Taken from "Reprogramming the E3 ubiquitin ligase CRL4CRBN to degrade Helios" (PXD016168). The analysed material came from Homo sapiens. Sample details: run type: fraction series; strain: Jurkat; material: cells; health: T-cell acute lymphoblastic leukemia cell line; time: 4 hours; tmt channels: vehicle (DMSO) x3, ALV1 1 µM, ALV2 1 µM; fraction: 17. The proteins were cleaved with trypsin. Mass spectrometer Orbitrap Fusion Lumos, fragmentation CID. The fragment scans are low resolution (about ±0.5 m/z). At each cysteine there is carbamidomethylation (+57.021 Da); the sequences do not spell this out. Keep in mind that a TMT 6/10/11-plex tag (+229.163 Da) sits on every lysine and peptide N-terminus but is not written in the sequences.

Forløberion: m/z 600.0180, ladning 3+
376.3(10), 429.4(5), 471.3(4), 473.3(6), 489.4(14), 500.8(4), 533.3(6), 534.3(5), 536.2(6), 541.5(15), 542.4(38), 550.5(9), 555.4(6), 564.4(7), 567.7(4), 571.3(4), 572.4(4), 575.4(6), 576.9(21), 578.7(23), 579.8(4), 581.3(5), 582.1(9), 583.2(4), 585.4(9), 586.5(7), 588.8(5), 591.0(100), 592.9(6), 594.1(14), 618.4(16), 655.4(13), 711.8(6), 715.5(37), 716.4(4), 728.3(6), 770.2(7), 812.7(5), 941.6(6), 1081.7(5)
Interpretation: GSVLEPEGT[Dehydrated]VEIK, probability 85%
Modifications: dehydration on T9; Chemical formula: C75[13C]8H138N16[15N]2O25; Precursor error: +1.8 ppm; Intensity explained: 64%; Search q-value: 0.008; Organism: Homo sapiens; Neutral mass: 1797.032 Da; Stretches of unproven order: G1-V3, L4-E5, P6-E7, G8-T9
Explained peaks: y1 +K 376.3, y2 +I 489.4, y3 +E 618.4, y6^2+ +GT[Dehydrated]V 429.4, y8^2+ +PE 542.4, b3 +GSV 473.3, b5 +LE 715.5, b7 +PE 941.6, b9 +GT[Dehydrated] 1081.7, b9^2+ 541.5, b10^2+ +V 591.0, b11^2+ +E 655.4, b12^2+ +I 711.8, b10-H2O^2+ 582.1, parent-H2O^3+ 594.1, b5 isotope 716.4